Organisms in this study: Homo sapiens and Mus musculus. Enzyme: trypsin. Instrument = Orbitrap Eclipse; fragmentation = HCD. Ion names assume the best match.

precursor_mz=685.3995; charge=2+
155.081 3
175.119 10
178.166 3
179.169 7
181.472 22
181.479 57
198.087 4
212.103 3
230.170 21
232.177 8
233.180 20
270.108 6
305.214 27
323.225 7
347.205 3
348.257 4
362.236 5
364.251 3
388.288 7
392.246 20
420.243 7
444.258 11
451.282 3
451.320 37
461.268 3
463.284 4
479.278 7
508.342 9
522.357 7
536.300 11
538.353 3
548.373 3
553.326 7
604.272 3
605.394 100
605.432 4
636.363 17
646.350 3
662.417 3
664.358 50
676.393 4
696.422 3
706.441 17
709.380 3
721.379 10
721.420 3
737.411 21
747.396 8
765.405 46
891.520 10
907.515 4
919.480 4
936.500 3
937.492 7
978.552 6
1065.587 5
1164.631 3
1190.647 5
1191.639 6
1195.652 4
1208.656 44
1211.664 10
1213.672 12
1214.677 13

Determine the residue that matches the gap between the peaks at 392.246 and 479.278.
The spacing comes out at 87.032. That corresponds to serine (S), residue mass 87.032.

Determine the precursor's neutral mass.
Evaluating 2 × (m/z − 1.00728) gives 1368.784 Da.

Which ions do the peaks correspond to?
451.320 is y(1) +K(tmtpro), 508.342 is y(2) +G, 605.394 is y(3) +P, 706.441 is y(4) +T, 891.520 is y(6) +GQ, 978.552 is y(7) +S, 392.246 is b(1) +(tmtpro)-S, 479.278 is b(2) +S, 536.300 is b(3) +G, 664.358 is b(4) +Q, 765.405 is b(5) +T, 919.480 is b(7) +PG, 461.268 is b(2)-H2O, 646.350 is b(4)-H2O, 747.396 is b(5)-H2O, 364.251 is a(1), 451.282 is a(2), 636.363 is a(4), 737.411 is a(5), 676.393 is prec-H2O++, 155.081 is int. PG, 305.214 is cleaved tag

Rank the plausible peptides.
{"(tmtpro)-SSGQTPGK(tmtpro)": "confident, 99%"}

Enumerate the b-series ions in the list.
b1, b2, b3, b4, b5 and b7.